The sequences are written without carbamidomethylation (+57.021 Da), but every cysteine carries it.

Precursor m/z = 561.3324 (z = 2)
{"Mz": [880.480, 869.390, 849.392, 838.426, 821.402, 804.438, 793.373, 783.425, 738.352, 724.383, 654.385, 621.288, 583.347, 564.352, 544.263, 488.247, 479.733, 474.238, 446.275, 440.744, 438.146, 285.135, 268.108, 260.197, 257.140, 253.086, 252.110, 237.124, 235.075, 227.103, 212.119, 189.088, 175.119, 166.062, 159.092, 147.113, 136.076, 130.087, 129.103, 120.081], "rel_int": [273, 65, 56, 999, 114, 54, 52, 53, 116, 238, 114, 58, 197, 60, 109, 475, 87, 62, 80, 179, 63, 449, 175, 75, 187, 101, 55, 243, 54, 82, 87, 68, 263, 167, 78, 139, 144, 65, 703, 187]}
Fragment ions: 147.113 (y1) | 260.197 (y2) | 583.347 (y5) | 654.385 (y6) | 783.425 (y7) | 880.480 (y8) | 440.744 (y8++) | 129.103 (y1-H2O) | 130.087 (y1-NH3)
First choice: KIPEAPPEIK
Match probability: 99%
Alternatives: none
Modified residues: none
Molecular formula: C52H88N12O15
Theoretical neutral mass: 1120.6492 Da
Cleavages seen: 6 of 9
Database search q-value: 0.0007
Order taken from the database: K1-I2, P6-E8

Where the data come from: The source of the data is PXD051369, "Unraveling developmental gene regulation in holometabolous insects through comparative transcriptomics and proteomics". The biological material was derived from Bombyx mori. Sample details: material: whole animal; time: pupa, day 3 post-pupation; stage: pupa. Protein cleavage by trypsin. The mass spectrometer used was Orbitrap Exploris 480, with HCD as the fragmentation method.